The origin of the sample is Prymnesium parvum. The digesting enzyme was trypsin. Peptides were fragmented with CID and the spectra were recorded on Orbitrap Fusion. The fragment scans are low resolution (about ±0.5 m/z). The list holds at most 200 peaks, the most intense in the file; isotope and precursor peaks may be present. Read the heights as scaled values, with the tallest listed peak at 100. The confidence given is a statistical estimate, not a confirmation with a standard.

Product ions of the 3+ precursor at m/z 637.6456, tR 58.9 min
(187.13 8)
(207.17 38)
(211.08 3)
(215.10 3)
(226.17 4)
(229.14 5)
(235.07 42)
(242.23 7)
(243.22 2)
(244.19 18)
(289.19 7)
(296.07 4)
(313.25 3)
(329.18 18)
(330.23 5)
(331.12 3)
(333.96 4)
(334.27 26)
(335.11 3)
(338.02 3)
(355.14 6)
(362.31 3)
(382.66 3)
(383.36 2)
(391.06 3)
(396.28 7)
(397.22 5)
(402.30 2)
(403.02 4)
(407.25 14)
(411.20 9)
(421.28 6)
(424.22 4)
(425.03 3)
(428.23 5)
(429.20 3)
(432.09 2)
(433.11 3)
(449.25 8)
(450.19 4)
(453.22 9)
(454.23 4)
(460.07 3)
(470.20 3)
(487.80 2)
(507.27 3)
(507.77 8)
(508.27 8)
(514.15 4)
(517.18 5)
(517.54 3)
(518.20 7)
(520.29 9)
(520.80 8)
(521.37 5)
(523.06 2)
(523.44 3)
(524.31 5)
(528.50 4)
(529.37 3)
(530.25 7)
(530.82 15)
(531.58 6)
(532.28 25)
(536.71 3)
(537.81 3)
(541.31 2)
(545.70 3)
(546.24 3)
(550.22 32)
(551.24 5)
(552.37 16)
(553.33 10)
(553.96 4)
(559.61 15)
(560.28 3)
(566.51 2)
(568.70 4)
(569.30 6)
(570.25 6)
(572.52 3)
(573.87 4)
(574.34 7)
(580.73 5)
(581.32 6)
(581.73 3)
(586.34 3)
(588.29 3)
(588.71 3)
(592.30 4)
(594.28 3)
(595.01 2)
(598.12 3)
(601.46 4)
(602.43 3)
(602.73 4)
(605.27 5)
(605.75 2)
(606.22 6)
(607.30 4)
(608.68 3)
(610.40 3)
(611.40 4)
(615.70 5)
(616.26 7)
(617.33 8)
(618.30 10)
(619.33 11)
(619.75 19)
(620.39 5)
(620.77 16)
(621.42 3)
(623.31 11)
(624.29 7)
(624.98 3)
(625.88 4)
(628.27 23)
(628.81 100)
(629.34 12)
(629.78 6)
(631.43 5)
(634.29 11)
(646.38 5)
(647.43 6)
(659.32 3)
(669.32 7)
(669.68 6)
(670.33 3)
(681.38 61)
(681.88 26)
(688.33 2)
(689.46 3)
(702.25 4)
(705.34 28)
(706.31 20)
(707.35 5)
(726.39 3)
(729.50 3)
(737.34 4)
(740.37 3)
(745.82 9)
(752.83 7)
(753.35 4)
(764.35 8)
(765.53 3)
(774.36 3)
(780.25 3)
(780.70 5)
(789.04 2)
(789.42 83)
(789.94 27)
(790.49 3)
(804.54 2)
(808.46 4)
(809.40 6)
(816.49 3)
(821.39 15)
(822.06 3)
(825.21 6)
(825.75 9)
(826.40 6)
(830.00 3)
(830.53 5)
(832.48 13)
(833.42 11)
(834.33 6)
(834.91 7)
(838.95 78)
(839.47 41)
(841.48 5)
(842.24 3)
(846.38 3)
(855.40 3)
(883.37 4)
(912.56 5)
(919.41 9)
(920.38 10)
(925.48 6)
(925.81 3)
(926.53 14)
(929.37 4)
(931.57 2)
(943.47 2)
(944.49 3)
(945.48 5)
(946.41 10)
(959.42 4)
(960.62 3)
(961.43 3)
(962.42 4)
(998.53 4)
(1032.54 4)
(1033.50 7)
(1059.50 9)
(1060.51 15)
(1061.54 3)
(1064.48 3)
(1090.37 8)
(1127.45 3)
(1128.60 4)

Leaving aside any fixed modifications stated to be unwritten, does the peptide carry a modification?
None to report.

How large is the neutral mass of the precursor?
(m/z − 1.00728) × 3 = 1909.915 Da.

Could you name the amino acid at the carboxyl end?
K (lysine).

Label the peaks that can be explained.
| m/z | ion |
|---|---|
| 207.17 | a2 |
| 235.07 | b2 |
| 244.19 | y2 |
| 334.27 | b3 |
| 407.25 | y3 |
| 411.20 | y8++ |
| 421.28 | b4 |
| 508.27 | y4 |
| 520.29 | y10++ |
| 532.28 | b5-H2O |
| 550.22 | b5 |
| 551.24 | b5 iso1 |
| 618.30 | y5-H2O |
| 619.33 | y5-NH3 or a6 |
| 681.38 | y13++ |
| 745.82 | y14++ |
| 764.35 | y7 |
| 765.53 | y7 iso1 |
| 789.42 | y15++ |
| 821.39 | y8 |
| 838.95 | y16++ |

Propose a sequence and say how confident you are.
SFVSEPKPSMGGAQTYPK (confident)

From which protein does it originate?
xanthine dehydrogenase (AB1Y20_010508, A0AB34ISG0), residues 590 to 607.